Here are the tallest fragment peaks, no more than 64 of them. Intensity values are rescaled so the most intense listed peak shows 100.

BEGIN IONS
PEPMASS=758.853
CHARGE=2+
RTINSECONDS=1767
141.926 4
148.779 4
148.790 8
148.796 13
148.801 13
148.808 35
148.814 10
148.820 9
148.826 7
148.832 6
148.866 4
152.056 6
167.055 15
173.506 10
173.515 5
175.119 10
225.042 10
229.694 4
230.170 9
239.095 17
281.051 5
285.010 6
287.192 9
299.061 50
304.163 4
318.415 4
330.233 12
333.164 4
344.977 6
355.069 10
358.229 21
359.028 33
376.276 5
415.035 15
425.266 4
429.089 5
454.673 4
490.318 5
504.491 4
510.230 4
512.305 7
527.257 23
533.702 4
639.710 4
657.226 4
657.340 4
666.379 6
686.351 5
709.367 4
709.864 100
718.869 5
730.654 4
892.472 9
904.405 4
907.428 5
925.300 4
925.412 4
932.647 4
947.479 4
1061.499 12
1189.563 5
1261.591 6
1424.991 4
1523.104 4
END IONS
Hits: {"[TMT6plex]-GAPGPGPEPGS[Phospho]ER": 0.99}
Modifications: a TMT 6/10/11-plex tag on the N-terminus and phosphorylation on S11; Formula: C58[13C]4H99N17[15N]O24P; Theoretical neutral mass: 1515.6922 Da; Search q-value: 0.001; Source protein: Serine/arginine repetitive matrix protein 3 (SRRM3, A6NNA2); Protein's organism: Homo sapiens; Neutral mass: 1515.691 Da
Fragment annotation:
- 175.12: y1
- 230.17: intact tag
- 287.19: b1
- 304.16: y2
- 330.23: a2
- 358.23: b2
- 454.67: y8 2+
- 512.31: b4
- 527.26: y5-H3PO4
- 666.38: b6
- 709.86: precursor-H3PO4 2+
- 892.47: b8
- 907.43: y9-H3PO4
- 1061.50: y11-H3PO4

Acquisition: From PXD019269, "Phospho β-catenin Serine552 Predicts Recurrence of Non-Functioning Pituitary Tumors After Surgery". The specimen is from Homo sapiens. Experimental condition: material: pituitary tumour tissue; clinical group: non-functioning pituitary tumour; extract: TiO2 phosphopeptide enrichment; tmt channels: non-invasive/non-recurrent (126), invasive (127, 129), recurrent (130); fraction: bRPLC fraction 3. Cleaved with trypsin. Fragmentation was carried out by HCD, with LTQ Orbitrap as the instrument.